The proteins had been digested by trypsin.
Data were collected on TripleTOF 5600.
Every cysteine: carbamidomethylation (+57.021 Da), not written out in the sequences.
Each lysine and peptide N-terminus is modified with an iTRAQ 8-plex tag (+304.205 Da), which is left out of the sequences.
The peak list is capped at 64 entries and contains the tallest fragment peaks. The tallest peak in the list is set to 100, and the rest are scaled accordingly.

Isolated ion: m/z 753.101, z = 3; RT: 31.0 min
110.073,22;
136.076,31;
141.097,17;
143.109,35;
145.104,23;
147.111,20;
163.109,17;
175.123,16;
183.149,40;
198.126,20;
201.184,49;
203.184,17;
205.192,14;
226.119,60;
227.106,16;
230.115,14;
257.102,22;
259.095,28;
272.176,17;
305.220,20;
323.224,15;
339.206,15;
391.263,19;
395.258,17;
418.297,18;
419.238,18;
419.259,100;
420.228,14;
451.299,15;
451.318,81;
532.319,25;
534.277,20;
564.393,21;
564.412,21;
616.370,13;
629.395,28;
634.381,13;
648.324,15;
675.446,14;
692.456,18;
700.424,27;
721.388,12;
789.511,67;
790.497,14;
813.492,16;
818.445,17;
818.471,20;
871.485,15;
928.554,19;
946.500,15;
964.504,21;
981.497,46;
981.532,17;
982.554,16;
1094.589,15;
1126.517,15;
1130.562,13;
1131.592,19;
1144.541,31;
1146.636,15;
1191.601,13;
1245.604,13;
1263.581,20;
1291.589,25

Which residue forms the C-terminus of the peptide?
K, lysine.

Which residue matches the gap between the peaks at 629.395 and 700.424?
The step is 71.029; alanine (A) has residue mass 71.037 and matches it.

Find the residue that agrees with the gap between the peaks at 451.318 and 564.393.
The step is 113.075; leucine or isoleucine (L/I) has residue mass 113.084 and matches it.

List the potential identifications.
NPLALDSDPQLPQIK [0.99]

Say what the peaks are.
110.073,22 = unassigned;
136.076,31 = unassigned;
141.097,17 = unassigned;
143.109,35 = unassigned;
145.104,23 = unassigned;
147.111,20 = unassigned;
163.109,17 = unassigned;
175.123,16 = unassigned;
183.149,40 = unassigned;
198.126,20 = unassigned;
201.184,49 = unassigned;
203.184,17 = unassigned;
205.192,14 = unassigned;
226.119,60 = unassigned;
227.106,16 = unassigned;
230.115,14 = unassigned;
257.102,22 = unassigned;
259.095,28 = unassigned;
272.176,17 = unassigned;
305.220,20 = unassigned;
323.224,15 = unassigned;
339.206,15 = unassigned;
391.263,19 = a1;
395.258,17 = y4++;
418.297,18 = unassigned;
419.238,18 = unassigned;
419.259,100 = b1;
420.228,14 = unassigned;
451.299,15 = unassigned;
451.318,81 = y1;
532.319,25 = unassigned;
534.277,20 = unassigned;
564.393,21 = y2;
564.412,21 = unassigned;
616.370,13 = unassigned;
629.395,28 = b3;
634.381,13 = unassigned;
648.324,15 = unassigned;
675.446,14 = y3-NH3;
692.456,18 = y3;
700.424,27 = b4;
721.388,12 = unassigned;
789.511,67 = y4;
790.497,14 = unassigned;
813.492,16 = unassigned;
818.445,17 = unassigned;
818.471,20 = unassigned;
871.485,15 = unassigned;
928.554,19 = b6;
946.500,15 = unassigned;
964.504,21 = unassigned;
981.497,46 = unassigned;
981.532,17 = unassigned;
982.554,16 = unassigned;
1094.589,15 = unassigned;
1126.517,15 = unassigned;
1130.562,13 = unassigned;
1131.592,19 = unassigned;
1144.541,31 = unassigned;
1146.636,15 = unassigned;
1191.601,13 = unassigned;
1245.604,13 = unassigned;
1263.581,20 = unassigned;
1291.589,25 = unassigned

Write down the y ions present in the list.
y1, y2, y3 and y4.

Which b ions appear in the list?
b1, b3, b4 and b6.

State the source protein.
UspA domain-containing protein (Ahy_A03g014862, A0A445DYS8), residues 6 to 20.

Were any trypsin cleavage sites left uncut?
No missed sites.